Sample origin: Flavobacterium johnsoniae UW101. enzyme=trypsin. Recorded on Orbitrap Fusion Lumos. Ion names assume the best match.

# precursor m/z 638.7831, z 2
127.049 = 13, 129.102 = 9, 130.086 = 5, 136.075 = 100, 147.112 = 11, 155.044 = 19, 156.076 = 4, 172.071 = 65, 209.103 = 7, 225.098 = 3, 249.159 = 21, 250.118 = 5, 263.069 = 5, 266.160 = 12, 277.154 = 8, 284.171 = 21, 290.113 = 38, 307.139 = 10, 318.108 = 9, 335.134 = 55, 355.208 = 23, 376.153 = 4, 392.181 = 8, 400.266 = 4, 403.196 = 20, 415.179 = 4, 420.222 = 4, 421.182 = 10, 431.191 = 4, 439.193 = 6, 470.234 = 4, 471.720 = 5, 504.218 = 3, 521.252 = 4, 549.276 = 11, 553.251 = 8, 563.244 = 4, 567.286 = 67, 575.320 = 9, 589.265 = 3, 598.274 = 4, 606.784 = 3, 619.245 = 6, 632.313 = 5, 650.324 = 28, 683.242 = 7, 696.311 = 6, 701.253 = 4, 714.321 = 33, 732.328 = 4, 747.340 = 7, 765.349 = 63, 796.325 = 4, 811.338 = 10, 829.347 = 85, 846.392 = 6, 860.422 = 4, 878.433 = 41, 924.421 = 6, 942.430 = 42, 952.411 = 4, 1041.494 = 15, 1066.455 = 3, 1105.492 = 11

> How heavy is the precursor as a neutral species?
That works out to 1275.552 Da: (m/z − 1.00728) × 2.

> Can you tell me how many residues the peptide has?
Residues: 11.

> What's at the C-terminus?
Lysine, i.e. K.

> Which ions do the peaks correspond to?
136.075: immonium Y, 829.347: y7+, 567.286: y5+, 172.071: b2+, 765.349: y7-CH4SO+, 335.134: b3+, 942.430: y8+, 878.433: y8-CH4SO+, 714.321: y6+, 650.324: y6-CH4SO+, 355.208: y3+, 284.171: y2+, 249.159: internal-YL-CO, 155.044: b2-NH3+, 1041.494: y9-CH4SO+, 266.160: y2-H2O+, 147.112: y1+, 549.276: y5-H2O+, 1105.492: y9+, 307.139: a3+, 811.338: y7-H2O+, 421.182: internal-PDAH, 318.108: b3-NH3+, 129.102: y1-H2O+, 553.251: y9++, 392.181: internal-YLD, 277.154: internal-YL, 209.103: internal-AH, 696.311: y6-H2O+, 924.421: y8-H2O+, 471.720: y8++, 263.069: internal-DM(+15.99), 130.086: y1-NH3+, 470.234: y4+, 431.191: b4-NH3+, 415.179: y7++, 376.153: internal-LDM(+15.99), 563.244: b5+, 521.252: y9-CH4SO++, 606.784: parent-CH4SO++, 1066.455: b10-CH4SO+

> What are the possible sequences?
GNYLDM(+15.99)PDAHK
ID confidence: 0.99
Alternative assignments: none in contention

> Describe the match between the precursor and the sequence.
theoretical_mz=638.7850; error=-2.9 ppm.

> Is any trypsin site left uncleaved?
No site was missed.

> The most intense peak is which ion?
The ion at m/z 136.075 is immonium Y, corresponding to the immonium ion of tyrosine.

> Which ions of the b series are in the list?
b2, b3 and b5.